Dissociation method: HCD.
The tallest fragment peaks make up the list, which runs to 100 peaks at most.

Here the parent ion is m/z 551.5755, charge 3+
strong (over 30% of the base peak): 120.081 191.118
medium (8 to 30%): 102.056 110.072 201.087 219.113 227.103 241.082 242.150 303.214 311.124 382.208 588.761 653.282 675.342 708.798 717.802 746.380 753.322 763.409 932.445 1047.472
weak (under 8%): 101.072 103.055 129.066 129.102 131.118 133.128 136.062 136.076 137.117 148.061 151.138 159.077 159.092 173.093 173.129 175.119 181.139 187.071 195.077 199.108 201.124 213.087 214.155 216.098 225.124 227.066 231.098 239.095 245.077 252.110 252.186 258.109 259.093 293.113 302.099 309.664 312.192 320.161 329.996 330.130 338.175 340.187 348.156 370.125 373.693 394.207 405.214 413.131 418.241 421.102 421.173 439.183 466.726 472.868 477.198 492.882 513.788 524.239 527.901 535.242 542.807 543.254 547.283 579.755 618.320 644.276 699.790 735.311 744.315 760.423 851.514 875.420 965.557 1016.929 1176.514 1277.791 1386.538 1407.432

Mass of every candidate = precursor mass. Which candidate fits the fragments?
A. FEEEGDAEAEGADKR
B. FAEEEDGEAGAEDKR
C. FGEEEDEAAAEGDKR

Answer: B

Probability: 0.99
What each peak is:
101.07	internal AG-CO
102.06	imm E
120.08	imm F
129.07	internal AG
159.08	internal GE-CO
173.09	internal AE-CO
175.12	y1
187.07	internal GE
191.12	a2
201.09	internal AE
219.11	b2
227.07	internal ED-H2O
231.10	internal EE-CO
241.08	internal EE-H2O
245.08	internal ED
258.11	internal GEA
259.09	internal EE
302.10	internal EDG
303.21	y2
309.66	y5 2+
320.16	a3
330.13	internal AEE
338.18	y6 2+
348.16	b3
373.69	y7 2+
418.24	y3
466.73	y9 2+
477.20	b4
524.24	y10 2+
547.28	y4
579.76	y11-H2O 2+
588.76	y11 2+
618.32	y5
644.28	y12-H2O 2+
653.28	y12 2+
675.34	y6
708.80	y13-H2O 2+
717.80	y13 2+
744.32	y14-H2O 2+
746.38	y7
753.32	y14 2+
875.42	y8
932.45	y9
1047.47	y10
1176.51	y11